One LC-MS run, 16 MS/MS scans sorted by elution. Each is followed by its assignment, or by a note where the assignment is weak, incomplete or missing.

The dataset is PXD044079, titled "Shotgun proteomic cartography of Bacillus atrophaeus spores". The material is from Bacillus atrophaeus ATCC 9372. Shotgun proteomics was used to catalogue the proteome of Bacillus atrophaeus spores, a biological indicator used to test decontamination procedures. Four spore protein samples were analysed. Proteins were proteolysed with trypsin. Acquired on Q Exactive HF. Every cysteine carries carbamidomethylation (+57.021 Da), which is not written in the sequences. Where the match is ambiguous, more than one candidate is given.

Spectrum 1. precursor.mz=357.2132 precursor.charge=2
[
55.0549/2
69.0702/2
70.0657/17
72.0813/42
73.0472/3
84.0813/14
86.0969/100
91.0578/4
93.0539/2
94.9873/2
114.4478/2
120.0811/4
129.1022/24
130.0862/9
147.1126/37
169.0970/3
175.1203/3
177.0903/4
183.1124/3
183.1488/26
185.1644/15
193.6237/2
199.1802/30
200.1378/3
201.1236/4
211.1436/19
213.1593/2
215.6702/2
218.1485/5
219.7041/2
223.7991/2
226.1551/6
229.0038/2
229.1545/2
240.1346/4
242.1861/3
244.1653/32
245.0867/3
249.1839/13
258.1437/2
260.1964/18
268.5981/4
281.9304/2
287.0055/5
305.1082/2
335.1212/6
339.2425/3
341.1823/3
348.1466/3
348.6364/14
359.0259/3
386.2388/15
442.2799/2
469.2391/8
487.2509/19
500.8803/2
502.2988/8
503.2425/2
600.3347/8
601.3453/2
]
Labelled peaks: 147.1126 is y1 +K; 244.1653 is y2 +P; 600.3347 is y6; 213.1593 is b2 +LV; 129.1022 is y1-H2O; 130.0862 is y1-NH3; 226.1551 is y2-H2O; 185.1644 is a2; 70.0657 is imm P; 72.0813 is imm V; 84.0813 is imm K-NH3; 86.0969 is imm L/I
Peptide candidates:
1) LVEAGPK, outside chance, 35%

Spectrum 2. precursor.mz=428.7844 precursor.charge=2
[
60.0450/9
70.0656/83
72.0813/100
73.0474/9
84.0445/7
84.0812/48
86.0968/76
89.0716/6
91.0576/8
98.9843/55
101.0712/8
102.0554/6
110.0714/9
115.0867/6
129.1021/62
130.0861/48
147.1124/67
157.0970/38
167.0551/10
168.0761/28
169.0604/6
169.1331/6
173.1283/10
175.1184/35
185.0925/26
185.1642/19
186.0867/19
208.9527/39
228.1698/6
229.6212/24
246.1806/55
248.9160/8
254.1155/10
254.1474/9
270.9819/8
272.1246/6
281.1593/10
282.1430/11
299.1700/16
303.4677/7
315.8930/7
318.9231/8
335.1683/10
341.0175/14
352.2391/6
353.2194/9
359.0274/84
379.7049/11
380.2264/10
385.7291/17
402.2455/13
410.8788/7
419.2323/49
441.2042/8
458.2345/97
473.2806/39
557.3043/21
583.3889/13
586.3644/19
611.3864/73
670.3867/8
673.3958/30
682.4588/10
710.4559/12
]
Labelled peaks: nothing assigned
Peptide candidates: unidentified
Part of the spectrum fits: SPSLAVQR (2+, m/z 429.25): 175.1184 is y1; 185.0925 is b2; 272.1246 is b3; 402.2455 is y3; 473.2806 is y4; 586.3644 is y5; 673.3958 is y6

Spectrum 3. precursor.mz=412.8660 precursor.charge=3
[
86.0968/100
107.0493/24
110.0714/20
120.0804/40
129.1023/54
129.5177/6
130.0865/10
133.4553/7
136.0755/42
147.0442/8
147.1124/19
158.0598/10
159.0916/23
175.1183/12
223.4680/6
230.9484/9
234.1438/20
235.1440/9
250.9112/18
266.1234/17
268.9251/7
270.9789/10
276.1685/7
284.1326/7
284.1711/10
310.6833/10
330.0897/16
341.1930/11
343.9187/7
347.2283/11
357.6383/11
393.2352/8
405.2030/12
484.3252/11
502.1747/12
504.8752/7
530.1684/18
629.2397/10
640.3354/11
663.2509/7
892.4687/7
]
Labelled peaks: nothing assigned
Peptide candidates: unassigned

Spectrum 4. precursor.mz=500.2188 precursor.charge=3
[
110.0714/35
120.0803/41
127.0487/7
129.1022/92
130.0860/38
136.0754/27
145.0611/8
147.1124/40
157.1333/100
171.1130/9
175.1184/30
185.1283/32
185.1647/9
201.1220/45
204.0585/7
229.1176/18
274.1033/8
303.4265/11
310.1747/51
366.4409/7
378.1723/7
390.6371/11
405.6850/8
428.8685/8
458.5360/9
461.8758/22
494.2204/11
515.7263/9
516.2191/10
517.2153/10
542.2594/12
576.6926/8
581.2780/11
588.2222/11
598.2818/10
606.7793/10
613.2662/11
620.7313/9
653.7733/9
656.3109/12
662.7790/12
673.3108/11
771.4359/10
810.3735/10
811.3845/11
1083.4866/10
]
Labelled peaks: nothing assigned
Peptide candidates: unidentified

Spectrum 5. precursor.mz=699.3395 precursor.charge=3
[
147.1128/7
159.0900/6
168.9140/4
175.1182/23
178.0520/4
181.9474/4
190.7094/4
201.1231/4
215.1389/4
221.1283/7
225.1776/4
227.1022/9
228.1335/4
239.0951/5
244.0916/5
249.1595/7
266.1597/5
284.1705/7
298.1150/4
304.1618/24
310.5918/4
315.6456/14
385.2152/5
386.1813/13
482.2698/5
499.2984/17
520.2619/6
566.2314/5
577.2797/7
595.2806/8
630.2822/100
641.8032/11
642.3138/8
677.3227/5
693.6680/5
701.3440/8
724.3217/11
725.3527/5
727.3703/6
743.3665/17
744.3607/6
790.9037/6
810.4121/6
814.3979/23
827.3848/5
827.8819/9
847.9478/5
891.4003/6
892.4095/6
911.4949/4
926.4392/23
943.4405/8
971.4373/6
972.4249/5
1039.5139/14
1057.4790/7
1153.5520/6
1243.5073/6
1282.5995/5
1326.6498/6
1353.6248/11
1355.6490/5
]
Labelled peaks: nothing assigned
Peptide candidates: no confident match

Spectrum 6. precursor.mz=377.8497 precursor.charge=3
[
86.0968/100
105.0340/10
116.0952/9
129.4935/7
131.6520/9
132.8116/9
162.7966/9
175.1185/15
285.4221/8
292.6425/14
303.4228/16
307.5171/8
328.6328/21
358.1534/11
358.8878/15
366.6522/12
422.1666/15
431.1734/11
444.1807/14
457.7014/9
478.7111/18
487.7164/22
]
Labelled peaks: nothing assigned
Peptide candidates: unknown

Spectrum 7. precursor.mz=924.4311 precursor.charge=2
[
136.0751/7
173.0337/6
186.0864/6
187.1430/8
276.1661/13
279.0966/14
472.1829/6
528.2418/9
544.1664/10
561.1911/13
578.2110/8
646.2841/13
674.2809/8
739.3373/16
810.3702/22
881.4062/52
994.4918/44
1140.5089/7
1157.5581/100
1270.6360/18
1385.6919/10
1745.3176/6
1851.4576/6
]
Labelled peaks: nothing assigned
Peptide candidates: not identified

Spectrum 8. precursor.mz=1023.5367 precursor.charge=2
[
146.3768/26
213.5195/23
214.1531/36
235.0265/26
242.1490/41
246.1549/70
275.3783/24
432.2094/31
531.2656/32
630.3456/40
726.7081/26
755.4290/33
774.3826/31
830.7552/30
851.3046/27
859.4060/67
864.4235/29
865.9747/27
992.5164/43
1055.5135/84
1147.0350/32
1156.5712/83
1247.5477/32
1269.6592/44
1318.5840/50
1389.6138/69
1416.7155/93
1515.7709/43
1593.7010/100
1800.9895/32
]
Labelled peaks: nothing assigned
Peptide candidates: no confident match

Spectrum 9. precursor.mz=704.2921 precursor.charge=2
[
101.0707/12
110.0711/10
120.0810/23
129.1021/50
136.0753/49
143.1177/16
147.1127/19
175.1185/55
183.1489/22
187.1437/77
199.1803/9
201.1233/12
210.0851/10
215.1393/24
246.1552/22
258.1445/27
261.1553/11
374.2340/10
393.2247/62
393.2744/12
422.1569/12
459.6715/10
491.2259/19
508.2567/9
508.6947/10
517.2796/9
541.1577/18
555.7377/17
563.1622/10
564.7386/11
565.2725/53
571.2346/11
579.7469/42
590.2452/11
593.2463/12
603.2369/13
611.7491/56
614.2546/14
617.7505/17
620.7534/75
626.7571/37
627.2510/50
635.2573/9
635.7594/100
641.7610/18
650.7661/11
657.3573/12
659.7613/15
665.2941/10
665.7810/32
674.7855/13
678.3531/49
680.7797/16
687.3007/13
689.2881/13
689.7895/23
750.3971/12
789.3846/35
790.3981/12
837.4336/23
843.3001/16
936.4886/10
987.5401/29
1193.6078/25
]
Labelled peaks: nothing assigned
Peptide candidates: unassigned

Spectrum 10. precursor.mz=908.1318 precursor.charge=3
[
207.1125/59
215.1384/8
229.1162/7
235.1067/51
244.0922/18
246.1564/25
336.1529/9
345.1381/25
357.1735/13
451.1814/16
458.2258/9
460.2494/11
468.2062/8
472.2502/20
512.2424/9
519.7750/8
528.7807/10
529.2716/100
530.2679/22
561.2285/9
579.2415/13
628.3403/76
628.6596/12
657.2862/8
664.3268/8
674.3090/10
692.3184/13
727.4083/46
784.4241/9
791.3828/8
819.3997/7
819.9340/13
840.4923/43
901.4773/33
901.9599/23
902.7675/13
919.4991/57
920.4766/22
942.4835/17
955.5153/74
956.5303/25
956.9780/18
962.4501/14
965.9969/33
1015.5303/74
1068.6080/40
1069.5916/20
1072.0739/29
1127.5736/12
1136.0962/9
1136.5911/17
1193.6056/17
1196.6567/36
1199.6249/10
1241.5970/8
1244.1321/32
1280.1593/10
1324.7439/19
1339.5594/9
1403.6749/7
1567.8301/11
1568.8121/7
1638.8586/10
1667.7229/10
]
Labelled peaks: nothing assigned
Peptide candidates: none found
Part of the spectrum fits: YATDQIVEYANEKQIDLVVGPEAR (3+, m/z 907.80): 235.1067 is b2; 246.1564 is y2; 336.1529 is b3; 451.1814 is b4; 472.2502 is y4; 529.2716 is y5; 579.2415 is b5; 628.3403 is y6; 727.4083 is y7; 840.4923 is y8; 955.5153 is y9; 1068.6080 is y10; 1196.6567 is y11

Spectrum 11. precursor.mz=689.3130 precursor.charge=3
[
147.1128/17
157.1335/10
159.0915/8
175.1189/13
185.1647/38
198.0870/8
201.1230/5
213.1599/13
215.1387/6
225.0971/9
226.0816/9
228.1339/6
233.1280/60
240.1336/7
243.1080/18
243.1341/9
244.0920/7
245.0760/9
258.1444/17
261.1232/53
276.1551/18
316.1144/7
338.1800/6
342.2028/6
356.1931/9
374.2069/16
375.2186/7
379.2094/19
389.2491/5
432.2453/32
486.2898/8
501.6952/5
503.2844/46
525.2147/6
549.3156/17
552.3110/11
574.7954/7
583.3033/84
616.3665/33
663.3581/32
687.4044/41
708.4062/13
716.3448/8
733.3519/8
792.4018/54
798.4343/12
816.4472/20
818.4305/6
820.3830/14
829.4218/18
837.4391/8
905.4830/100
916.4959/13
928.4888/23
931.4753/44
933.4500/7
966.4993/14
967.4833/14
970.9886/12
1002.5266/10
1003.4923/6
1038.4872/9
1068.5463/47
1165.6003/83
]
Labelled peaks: nothing assigned
Peptide candidates: no peptide assigned

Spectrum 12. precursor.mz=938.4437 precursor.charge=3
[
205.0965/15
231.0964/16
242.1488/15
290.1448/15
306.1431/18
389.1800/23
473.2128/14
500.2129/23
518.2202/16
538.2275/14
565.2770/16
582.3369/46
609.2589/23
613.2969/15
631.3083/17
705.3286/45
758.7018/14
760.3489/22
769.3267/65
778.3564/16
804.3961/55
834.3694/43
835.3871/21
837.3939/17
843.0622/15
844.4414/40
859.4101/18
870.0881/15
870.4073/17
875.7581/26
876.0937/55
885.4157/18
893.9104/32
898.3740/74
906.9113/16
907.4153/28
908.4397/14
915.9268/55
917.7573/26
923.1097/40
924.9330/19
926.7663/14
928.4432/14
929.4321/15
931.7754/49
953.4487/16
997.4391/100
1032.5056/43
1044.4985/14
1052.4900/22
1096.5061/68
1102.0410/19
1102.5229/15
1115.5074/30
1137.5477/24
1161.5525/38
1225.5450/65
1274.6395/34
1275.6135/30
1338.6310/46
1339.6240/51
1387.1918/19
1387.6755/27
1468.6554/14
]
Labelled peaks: nothing assigned
Peptide candidates: no peptide assigned
Part of the spectrum fits: GFTTELEVVEGM(+15.99)QFDR (2+, m/z 937.44): 205.0965 is b2; 290.1448 is y2; 306.1431 is b3; 565.2770 is y4; 769.3267 is y6; 778.3564 is b7; 898.3740 is y7; 997.4391 is y8; 1096.5061 is y9; 1225.5450 is y10; 1338.6310 is y11

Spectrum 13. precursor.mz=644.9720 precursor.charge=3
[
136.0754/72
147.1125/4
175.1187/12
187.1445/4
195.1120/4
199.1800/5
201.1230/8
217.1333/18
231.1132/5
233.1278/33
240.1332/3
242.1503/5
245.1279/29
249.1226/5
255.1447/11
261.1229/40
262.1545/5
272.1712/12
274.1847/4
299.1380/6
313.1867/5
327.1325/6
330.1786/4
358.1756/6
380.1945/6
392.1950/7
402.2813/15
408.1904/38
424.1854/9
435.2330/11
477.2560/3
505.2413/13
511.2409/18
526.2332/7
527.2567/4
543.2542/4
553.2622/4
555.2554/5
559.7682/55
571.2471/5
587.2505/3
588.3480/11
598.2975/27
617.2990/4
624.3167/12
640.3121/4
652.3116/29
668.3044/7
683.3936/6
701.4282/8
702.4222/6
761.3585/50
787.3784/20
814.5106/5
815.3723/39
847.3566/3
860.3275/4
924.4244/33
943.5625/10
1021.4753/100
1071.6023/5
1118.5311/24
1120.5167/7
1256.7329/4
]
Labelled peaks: nothing assigned
Peptide candidates: no peptide assigned

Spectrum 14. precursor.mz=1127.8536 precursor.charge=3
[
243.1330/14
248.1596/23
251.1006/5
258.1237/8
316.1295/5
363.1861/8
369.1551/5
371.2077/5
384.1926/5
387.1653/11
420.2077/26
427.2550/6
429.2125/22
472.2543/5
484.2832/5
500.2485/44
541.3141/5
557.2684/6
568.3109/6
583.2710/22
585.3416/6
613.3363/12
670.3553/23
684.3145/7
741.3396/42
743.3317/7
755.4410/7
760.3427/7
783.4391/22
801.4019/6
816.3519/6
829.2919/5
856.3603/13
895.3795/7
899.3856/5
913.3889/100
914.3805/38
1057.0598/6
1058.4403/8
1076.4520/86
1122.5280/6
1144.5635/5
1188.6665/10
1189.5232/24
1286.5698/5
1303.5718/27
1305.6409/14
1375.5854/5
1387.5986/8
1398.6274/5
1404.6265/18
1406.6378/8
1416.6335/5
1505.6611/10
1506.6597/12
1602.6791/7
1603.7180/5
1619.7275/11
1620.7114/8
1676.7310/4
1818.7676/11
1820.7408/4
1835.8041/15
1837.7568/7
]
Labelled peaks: nothing assigned
Peptide candidates: not identified

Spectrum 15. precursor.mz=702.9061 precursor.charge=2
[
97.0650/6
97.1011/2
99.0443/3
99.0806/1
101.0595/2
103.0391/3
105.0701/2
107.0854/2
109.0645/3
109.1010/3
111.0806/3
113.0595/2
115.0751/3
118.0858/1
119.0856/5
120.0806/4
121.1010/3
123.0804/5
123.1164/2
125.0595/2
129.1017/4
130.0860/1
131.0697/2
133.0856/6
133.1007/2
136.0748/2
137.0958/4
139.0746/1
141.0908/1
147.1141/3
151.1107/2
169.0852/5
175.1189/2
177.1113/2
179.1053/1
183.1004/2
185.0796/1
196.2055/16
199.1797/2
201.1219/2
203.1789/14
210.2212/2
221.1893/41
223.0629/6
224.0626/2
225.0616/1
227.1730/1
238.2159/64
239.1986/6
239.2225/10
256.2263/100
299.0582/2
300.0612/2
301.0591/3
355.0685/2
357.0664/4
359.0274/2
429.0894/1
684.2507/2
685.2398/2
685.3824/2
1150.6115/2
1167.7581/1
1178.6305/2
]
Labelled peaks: nothing assigned
Peptide candidates: unidentified

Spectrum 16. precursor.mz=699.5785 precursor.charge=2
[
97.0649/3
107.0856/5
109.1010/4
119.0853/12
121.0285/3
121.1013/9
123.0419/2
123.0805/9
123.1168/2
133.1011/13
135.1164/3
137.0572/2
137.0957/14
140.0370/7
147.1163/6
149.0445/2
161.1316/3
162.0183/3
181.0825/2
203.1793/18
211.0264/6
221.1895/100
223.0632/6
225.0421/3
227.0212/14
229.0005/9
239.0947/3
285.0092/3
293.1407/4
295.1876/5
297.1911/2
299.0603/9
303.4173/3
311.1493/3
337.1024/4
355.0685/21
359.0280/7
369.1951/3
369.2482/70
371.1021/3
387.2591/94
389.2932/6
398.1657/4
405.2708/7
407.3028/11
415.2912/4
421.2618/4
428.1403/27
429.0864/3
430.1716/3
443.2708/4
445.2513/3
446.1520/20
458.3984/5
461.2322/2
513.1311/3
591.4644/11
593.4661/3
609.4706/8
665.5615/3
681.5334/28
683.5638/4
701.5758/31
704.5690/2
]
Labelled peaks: nothing assigned
Peptide candidates: no confident match